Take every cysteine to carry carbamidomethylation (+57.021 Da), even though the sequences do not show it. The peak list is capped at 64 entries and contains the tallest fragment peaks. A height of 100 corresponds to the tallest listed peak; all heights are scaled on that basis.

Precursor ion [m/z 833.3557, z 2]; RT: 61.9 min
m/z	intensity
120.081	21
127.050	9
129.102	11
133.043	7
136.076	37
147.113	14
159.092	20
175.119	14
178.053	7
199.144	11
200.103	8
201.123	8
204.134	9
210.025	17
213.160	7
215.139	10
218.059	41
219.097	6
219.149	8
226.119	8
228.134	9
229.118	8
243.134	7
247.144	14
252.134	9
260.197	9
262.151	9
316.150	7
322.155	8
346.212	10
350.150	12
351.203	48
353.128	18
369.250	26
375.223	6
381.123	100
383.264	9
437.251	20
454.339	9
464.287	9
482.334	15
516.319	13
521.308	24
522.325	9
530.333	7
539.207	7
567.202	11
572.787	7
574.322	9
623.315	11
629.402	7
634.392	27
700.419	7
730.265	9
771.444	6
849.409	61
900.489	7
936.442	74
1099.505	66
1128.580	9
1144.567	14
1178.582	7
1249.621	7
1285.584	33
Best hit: CGYWYSPEADYVR - confident, 99%
Mods: only the fixed ones
Molecular formula: C76H100N18O23S
Precursor mass error: +2.3 ppm
Matched intensity: 52%
Bonds covered: 8 of 12
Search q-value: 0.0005
Measured neutral mass: 1664.697 Da
Termini: one end was not made by the enzyme
Order taken from the database: C1-G2, P7-E8, A9-D10, Y11-V12
Labelled peaks: 133.043 a1+, 136.076 imm. Y, 159.092 imm. W, 175.119 y1+, 218.059 b2+, 322.155 int YW-CO, 350.150 int YW, 353.128 a3+, 381.123 b3+, 437.251 y3+, 539.207 a4+, 567.202 b4+, 623.315 y5+, 730.265 b5+, 849.409 y7+, 936.442 y8+, 1099.505 y9+, 1285.584 y10+

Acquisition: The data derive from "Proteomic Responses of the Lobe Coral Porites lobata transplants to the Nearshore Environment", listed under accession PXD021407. Sample species: Porites lobata. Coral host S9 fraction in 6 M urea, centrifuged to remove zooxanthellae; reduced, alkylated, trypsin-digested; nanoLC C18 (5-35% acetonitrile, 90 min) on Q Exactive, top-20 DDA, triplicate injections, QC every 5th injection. Experimental condition: material: coral fragment; extract: host S9 post-mitochondrial protein fraction, tryptic digest. Peptides were produced with trypsin as the protease. Instrument used: Q Exactive. Fragmentation used: HCD.